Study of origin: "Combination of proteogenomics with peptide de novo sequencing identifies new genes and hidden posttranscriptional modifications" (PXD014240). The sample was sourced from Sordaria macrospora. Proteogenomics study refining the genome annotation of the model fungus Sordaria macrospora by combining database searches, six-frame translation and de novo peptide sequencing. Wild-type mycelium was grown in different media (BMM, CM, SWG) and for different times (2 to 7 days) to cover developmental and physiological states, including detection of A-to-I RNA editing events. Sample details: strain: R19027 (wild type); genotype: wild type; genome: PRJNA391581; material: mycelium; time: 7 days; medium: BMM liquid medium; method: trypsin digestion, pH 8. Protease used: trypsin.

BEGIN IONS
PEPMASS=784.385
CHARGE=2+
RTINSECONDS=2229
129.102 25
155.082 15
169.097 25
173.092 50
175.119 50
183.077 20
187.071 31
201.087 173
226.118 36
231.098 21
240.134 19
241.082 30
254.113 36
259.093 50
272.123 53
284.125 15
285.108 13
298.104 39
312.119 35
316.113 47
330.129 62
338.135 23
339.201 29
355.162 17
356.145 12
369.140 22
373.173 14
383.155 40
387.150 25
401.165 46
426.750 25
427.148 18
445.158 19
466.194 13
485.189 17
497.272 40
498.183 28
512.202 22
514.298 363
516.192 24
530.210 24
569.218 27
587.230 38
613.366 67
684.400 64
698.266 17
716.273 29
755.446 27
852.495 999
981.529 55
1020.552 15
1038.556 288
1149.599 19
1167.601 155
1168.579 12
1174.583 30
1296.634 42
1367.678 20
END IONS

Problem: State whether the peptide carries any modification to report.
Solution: No modification to report.

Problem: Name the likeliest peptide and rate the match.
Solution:
  EAAEEGEPAAVPLER	very high

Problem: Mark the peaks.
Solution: y(1) at 175.12, y(4) at 514.30, y(5) at 613.37, y(6) at 684.40, y(7) at 755.45, y(8) at 852.50, y(8)^2+ at 426.75, y(9) at 981.53, y(10) at 1038.56, y(11) at 1167.60, y(12) at 1296.63, y(13) at 1367.68, b(2) at 201.09, b(3) at 272.12, b(4) at 401.17, b(5) at 530.21, b(6) at 587.23, b(7) at 716.27, y(4)-NH3 at 497.27, y(10)-H2O at 1020.55, y(11)-H2O at 1149.60, b(2)-H2O at 183.08, b(3)-H2O at 254.11, b(4)-H2O at 383.16, b(5)-H2O at 512.20, b(6)-H2O at 569.22, b(7)-H2O at 698.27, a(2) at 173.09, a(4) at 373.17, PA internal at 169.10, EG internal at 187.07, EE-CO internal at 231.10, PAA internal at 240.13, EE-H2O internal at 241.08, EE internal at 259.09, GEP internal at 284.13, EEG-H2O internal at 298.10, AEE-H2O internal at 312.12, EEG internal at 316.11, AEE internal at 330.13, PAAV internal at 339.20, GEPA internal at 355.16, AEEG internal at 387.15, EEGE internal at 445.16

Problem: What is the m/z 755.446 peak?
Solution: The ion at m/z 755.446 is y(7), corresponding to the last 7 residues (AAVPLER), charge 1+.

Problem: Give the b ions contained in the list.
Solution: b2, b3, b4, b5, b6 and b7.

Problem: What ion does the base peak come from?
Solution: The signal at m/z 852.495 corresponds to y(8), namely the last 8 residues (PAAVPLER), charge 1+.